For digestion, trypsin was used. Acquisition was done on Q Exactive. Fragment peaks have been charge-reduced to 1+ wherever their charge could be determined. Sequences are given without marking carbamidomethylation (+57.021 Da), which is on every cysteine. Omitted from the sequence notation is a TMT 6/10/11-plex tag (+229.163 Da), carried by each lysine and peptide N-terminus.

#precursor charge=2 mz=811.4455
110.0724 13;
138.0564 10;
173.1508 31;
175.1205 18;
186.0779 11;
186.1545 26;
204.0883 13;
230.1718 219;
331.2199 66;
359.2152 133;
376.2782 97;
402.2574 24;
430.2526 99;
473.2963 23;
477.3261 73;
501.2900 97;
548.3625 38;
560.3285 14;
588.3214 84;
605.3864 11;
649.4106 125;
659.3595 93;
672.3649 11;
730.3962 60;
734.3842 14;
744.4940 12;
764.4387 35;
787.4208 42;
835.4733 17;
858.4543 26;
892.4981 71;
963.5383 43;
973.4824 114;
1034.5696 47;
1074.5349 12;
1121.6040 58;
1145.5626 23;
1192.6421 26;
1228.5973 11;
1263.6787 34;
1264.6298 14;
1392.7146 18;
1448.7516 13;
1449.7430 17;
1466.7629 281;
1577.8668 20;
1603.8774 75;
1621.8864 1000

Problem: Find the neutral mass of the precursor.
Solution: 1620.876 Da [(m/z − 1.00728) × 2].

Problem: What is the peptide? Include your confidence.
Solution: EAASAAGADTATK - 99%

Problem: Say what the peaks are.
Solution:
230.1718 → intact tag
331.2199 → a1+
359.2152 → b1+
376.2782 → y1+
402.2574 → a2+
430.2526 → b2+
473.2963 → a3+
477.3261 → y2+
501.2900 → b3+
548.3625 → y3+
560.3285 → a4+
588.3214 → b4+
649.4106 → y4+
659.3595 → b5+
730.3962 → b6+
764.4387 → y5+
787.4208 → b7+
835.4733 → y6+
858.4543 → b8+
892.4981 → y7+
963.5383 → y8+
973.4824 → b9+
1034.5696 → y9+
1074.5349 → b10+
1121.6040 → y10+
1145.5626 → b11+
1192.6421 → y11+
1228.5973 → b12-H2O+
1263.6787 → y12+
1621.8864 → parent+

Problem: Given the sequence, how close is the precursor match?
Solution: The calculated m/z is 811.4435, so the error is +2.5 ppm.

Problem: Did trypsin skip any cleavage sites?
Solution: No missed sites.

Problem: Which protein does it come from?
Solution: ABC-type transporter, periplasmic component: PAAT family (H16_A3310, Q0K6J2), residues 23 to 35.